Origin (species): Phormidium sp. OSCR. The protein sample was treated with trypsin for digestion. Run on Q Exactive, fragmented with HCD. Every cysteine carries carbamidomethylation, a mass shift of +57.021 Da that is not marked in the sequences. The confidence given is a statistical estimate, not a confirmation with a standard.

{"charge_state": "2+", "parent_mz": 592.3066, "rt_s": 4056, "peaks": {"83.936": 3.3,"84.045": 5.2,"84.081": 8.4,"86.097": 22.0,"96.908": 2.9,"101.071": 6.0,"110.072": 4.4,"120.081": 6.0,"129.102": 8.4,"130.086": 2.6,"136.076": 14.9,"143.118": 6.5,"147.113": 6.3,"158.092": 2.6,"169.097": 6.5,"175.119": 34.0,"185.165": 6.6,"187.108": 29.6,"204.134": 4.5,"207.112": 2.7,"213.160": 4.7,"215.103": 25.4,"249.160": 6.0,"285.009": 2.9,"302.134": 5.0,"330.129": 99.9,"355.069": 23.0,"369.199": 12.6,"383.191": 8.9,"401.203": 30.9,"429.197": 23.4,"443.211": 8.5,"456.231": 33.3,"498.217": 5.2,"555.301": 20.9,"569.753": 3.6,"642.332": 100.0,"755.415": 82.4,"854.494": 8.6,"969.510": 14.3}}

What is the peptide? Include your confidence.
VDDVISVSGHR
Reliability: 99%

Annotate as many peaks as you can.
175.119 is y1 | 369.199 is y3 | 456.231 is y4 | 555.301 is y5 | 642.332 is y6 | 755.415 is y7 | 969.510 is y9 | 215.103 is b2 | 330.129 is b3 | 429.197 is b4 | 158.092 is y1-NH3 | 187.108 is a2 | 302.134 is a3 | 401.203 is a4 | 185.165 is internal-VI-CO | 213.160 is internal-VI | 443.211 is internal-DDVI | 86.097 is imm L/I | 110.072 is imm H

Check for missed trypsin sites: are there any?
No missed cleavages.

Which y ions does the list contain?
y1, y3, y4, y5, y6, y7 and y9.

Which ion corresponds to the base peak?
At m/z 642.332: y6, corresponding to the last 6 residues (SVSGHR), charge 1+.

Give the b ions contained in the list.
b2, b3 and b4.